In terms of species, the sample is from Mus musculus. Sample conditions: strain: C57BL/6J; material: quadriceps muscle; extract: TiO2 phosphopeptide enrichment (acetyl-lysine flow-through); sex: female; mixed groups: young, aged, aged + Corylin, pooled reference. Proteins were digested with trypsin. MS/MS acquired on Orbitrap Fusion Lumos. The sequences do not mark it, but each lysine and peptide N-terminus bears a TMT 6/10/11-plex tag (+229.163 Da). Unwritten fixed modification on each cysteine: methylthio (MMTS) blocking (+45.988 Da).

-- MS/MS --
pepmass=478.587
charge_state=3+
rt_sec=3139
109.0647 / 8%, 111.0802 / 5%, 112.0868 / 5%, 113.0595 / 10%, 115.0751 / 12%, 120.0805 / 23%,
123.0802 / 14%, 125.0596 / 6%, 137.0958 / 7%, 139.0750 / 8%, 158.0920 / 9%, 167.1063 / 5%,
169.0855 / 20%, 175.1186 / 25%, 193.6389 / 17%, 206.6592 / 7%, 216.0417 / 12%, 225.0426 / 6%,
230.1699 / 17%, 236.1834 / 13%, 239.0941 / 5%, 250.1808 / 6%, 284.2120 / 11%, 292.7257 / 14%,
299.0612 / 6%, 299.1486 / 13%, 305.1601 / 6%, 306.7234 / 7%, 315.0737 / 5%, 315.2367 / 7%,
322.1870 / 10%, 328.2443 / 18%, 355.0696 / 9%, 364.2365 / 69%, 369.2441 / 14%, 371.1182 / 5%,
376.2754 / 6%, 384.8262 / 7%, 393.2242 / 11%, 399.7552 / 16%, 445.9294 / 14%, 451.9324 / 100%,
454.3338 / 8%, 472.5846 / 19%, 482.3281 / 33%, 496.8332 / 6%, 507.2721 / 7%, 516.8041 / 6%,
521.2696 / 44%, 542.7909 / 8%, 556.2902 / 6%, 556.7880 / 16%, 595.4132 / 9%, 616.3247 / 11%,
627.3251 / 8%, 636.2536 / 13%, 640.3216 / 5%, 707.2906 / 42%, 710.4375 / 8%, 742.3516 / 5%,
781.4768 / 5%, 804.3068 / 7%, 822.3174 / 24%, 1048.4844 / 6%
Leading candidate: RLIDAY[Phospho]AFR
Estimated confidence: 99%
Modified residues: phosphorylation on Y6 | Calculated mass: 1432.7431 Da | Intensity explained: 54% | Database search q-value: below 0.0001 | Protein: Phosphorylase b kinase gamma catalytic chain, skeletal muscle/heart isoform (Phkg1, P07934) | Residues: 345-353 | Species: Mus musculus | Precursor neutral mass: 1432.739 Da | Residues whose order the peaks leave open: none
Fragment matches:
175.12: y1
322.19: y2
393.22: y3
636.25: y4
707.29: y5
822.32: y6
1048.48: y8
193.64: b1(2+)
250.18: b2(2+)
306.72: b3(2+)
364.24: b4(2+)
399.76: b5(2+)
521.27: b6(2+)
556.79: b7(2+)
158.09: y1-NH3
305.16: y2-NH3
804.31: y6-H2O
482.33: b2-NH3
595.41: b3-NH3
710.44: b4-NH3
781.48: b5-NH3
445.93: prec-H3PO4(3+)
472.58: prec-H2O(3+)
315.07: internal AY[Phospho]
112.09: imm(R-NH3)
120.08: imm(F)
216.04: imm(Y(ph))
230.17: intact tag